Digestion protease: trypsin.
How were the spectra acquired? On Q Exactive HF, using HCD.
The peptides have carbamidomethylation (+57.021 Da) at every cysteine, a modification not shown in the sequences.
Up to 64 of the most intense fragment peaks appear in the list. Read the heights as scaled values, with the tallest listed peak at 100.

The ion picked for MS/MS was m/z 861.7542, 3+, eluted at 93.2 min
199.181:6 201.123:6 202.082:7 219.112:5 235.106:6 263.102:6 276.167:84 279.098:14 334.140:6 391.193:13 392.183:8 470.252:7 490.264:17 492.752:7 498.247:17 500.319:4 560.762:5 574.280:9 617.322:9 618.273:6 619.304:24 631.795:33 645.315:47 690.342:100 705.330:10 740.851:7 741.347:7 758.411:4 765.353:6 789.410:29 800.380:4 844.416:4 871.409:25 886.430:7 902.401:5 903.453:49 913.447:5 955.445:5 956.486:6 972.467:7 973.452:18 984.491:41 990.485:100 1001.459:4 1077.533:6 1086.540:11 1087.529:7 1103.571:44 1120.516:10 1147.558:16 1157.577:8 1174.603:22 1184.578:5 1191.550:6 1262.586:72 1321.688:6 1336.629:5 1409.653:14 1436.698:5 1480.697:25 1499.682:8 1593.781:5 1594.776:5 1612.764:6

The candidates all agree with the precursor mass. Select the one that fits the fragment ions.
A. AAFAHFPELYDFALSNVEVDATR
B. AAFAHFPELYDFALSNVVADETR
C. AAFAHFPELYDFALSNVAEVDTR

AAFAHFPELYDFALSNVAEVDTR, choice C. The b and y ion matches total 24 for A, 24 for B and 27 for C.

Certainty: firm, 99%
Assignments:
201.123  int. LS
202.082  int. SN
219.112  int. AF
235.106  int. DF-CO
263.102  int. DF
276.167  y2
279.098  int. YD
334.140  int. DFA
391.193  y3
392.183  int. LYD
470.252  a5
490.264  y4
492.752  b9++
498.247  b5
574.280  b10++
617.322  a6
618.273  int. PELYD
619.304  y5
631.795  b11++
645.315  b6
690.342  y6
705.330  b12++
740.851  b13++
741.347  b13++ isotope
789.410  y7
800.380  y14++
871.409  b8
886.430  y8-NH3
903.453  y8
972.467  y9-H2O
973.452  y9-NH3
984.491  b9
990.485  y9
1086.540  y10-NH3
1103.571  y10
1147.558  b10
1157.577  y11-NH3
1174.603  y11
1262.586  b11
1321.688  y12
1409.653  b12
1436.698  y13
1480.697  b13
1593.781  b14
1594.776  b14 isotope